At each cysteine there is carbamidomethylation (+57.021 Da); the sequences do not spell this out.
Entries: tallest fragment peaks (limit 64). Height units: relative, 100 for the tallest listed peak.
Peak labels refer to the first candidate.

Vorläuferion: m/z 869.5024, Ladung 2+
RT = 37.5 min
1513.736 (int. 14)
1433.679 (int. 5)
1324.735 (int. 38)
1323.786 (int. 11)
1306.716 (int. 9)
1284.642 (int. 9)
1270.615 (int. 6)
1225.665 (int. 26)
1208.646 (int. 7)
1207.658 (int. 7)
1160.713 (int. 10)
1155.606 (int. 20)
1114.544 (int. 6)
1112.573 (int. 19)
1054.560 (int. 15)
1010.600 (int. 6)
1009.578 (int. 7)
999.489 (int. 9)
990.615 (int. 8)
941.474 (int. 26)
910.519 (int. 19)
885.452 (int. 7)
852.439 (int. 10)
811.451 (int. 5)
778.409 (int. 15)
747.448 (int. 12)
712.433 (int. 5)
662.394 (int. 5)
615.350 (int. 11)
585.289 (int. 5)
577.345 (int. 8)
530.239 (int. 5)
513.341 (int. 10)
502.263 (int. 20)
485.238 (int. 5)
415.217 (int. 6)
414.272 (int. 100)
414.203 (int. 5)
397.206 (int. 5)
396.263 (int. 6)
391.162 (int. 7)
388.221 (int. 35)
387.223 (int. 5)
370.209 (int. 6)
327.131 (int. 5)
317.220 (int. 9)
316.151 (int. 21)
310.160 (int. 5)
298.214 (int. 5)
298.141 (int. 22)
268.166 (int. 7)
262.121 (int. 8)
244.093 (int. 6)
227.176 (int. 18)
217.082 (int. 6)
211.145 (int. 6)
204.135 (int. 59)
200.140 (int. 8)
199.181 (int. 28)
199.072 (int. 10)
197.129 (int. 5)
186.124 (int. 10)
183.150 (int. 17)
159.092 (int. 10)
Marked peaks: 204.14: y2 +GK, 317.22: y3 +I, 414.27: y4 +P, 513.34: y5 +V, 990.62: y9, 1160.71: y11 +GL, 1323.79: y12 +Y, 662.39: y12++, 217.08: b2 +ES, 316.15: b3 +V, 415.22: b4 +V, 885.45: b8, 999.49: b9 +N, 1112.57: b10 +L, 1225.67: b11 +L, 1324.74: b12 +V, 186.12: y2-H2O, 396.26: y4-H2O, 199.07: b2-H2O, 298.14: b3-H2O, 397.21: b4-H2O, 1207.66: b11-H2O, 1208.65: b11-NH3, 1306.72: b12-H2O, 387.22: a4, 183.15: internal PI-CO, 197.13: internal VP, 211.15: internal PI, 268.17: internal PIG
Match: ESVVYGLHNLLVPIGK
Certainty: 99%
Not ruled out: -
Formula: C81H132N20O22; Monoisotopic mass: 1736.9825 Da; Precursor error: +4.5 ppm; Matched intensity: 55%; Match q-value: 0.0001
Another precursor seems to contribute: LLDNETLYYLNPSGK [z=2] - 227.18: b2, 388.22: y4, 502.26: y5, 585.29: b5, 615.35: y6, 778.41: y7, 941.47: y8, 1054.56: y9, 1155.61: y10, 1284.64: y11

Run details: Sample conditions: organism: Plasmodium falciparum; strain: NF54; extract: streptavidin pull-down of biotinylated proteins; method: nanoLC-MS/MS Orbitrap Exploris 480 DDA positive mode. enzyme=trypsin. Precursor fragmentation: HCD.